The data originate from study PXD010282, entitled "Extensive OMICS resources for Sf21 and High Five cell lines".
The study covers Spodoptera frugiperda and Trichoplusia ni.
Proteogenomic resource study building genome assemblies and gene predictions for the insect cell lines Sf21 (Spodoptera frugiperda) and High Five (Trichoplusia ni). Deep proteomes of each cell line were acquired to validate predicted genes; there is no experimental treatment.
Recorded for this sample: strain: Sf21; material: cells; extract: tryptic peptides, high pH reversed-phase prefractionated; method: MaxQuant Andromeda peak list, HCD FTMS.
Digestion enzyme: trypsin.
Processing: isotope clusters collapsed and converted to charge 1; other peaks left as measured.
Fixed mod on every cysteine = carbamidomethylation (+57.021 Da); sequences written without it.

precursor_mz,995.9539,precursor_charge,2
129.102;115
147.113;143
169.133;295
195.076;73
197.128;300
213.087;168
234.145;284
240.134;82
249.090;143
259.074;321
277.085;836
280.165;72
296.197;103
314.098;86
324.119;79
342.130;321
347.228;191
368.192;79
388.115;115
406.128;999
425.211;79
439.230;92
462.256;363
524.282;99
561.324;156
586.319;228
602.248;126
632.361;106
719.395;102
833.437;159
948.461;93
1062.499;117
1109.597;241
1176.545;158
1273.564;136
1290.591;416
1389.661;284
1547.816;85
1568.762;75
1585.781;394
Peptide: M[Oxidation]EEPVVNNNDNSAVDLSK, probability 99%
Mods: oxidation on M1; Formula: C80H131N23O34S; Monoisotopic mass: 1989.8949 Da; Precursor error: -0.9 ppm; Explained intensity: 86%; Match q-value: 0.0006; Measured neutral mass: 1989.893 Da; Order not shown by the fragments: M1-E2, P4-V5
Peak identities:
129.102,y1-H2O
147.113,y1
169.133,internal-PV-CO
197.128,internal-PV
213.087,b2-CH4SO
234.145,y2
249.090,a2
259.074,b2-H2O
277.085,b2
296.197,internal-PVV
342.130,b3-CH4SO
347.228,y3
388.115,b3-H2O
406.128,b3
462.256,y4
524.282,internal-PVVNN
561.324,y5
602.248,b5
632.361,y6
719.395,y7
833.437,y8
948.461,y9
1062.499,y10
1176.545,y11
1273.564,y12-NH3
1290.591,y12
1389.661,y13
1568.762,y15-NH3
1585.781,y15